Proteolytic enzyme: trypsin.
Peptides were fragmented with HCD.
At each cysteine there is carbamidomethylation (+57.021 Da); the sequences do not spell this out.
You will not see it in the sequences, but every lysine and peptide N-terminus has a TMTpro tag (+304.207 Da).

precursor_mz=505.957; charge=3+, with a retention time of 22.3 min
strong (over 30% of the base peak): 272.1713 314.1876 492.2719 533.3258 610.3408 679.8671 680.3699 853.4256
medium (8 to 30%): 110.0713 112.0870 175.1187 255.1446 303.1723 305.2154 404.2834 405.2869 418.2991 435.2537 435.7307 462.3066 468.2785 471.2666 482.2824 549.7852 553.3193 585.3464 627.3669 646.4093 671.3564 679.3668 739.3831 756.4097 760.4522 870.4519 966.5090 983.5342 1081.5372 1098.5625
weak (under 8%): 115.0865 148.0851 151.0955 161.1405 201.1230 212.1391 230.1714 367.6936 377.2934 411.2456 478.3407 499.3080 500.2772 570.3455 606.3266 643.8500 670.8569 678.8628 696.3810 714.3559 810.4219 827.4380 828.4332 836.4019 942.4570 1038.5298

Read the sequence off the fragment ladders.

Precursor at m/z 505.957 and 3+, hence neutral mass 1514.849 Da.

y series read C-terminus first; origin at water plus a proton (19.018):
y1 175.1187: +156.1009 = R
y2 272.1713: +97.0526 = P
y4 499.3080: +227.1367 = possibly A + R, or L/I + N, or Q + V (order not shown)
y5 570.3455: +71.0375 = A
y6 627.3669: +57.0214 = G
y7 756.4097: +129.0428 = E
y8 870.4519: +114.0422 = N
y9 983.5342: +113.0823 = L/I
y10 1098.5625: +115.0283 = D
Mass difference, last y ion to MH+: 417.29 = L/I with the terminal +304.21

b series (read from the N-terminus; start 1.007, a proton):
b1 418.2991: +417.2918 = L/I with the terminal +304.21
b2 533.3258: +115.0267 = D
b3 646.4093: +113.0835 = L/I
b4 760.4522: +114.0429 = N

Sequence with mass gaps: LDLNEGA[227.1367 Da]PR. Leu and Ile weigh the same, so both are written L.

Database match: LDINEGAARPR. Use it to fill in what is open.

227.1367 Da is AR, whose residues add up to 227.138.
Its calculated mass is 1514.849 Da, and the precursor gives 1514.849.

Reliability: secure
Peak assignments:
112.0870: immonium R-NH3
175.1187: y1
255.1446: y2-NH3
272.1713: y2
305.2154: whole tag
314.1876: y6++
411.2456: y3-NH3
418.2991: b1
435.7307: y8++
482.2824: y4-NH3
492.2719: y9++
499.3080: y4
500.2772: p-NH3+++
533.3258: b2
549.7852: y10++
553.3193: y5-NH3
570.3455: y5
610.3408: y6-NH3
627.3669: y6
646.4093: b3
739.3831: y7-NH3
756.4097: y7
760.4522: b4
853.4256: y8-NH3
870.4519: y8
966.5090: y9-NH3
983.5342: y9
1081.5372: y10-NH3
1098.5625: y10